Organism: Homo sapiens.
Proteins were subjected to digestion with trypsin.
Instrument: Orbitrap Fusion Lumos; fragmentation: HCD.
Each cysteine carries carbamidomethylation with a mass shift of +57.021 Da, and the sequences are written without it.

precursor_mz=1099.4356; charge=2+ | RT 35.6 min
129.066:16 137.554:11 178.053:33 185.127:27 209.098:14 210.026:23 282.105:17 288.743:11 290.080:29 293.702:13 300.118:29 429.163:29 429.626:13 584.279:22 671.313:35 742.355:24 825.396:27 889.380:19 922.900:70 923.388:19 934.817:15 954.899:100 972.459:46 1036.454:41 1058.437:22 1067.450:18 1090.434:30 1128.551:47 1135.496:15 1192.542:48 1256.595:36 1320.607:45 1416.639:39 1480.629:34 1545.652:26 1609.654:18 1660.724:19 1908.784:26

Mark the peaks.
129.066 int. GA, 185.127 y1, 290.080 b2, 300.118 int. PSD, 429.163 int. PSDE, 584.279 y4, 671.313 y5, 742.355 y6, 889.380 y7, 922.900 y17-CH4SO 2+, 954.899 y17 2+, 972.459 y8-CH4SO, 1036.454 y8, 1090.434 precursor-H2O 2+, 1128.551 y10-CH4SO, 1192.542 y10, 1256.595 y12-CH4SO, 1320.607 y12, 1416.639 y13-CH4SO, 1480.629 y13, 1908.784 y17

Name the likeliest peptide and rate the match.
ECPSDECGAGVFM(ox)ASHFDR(+10)
P(correct): 0.99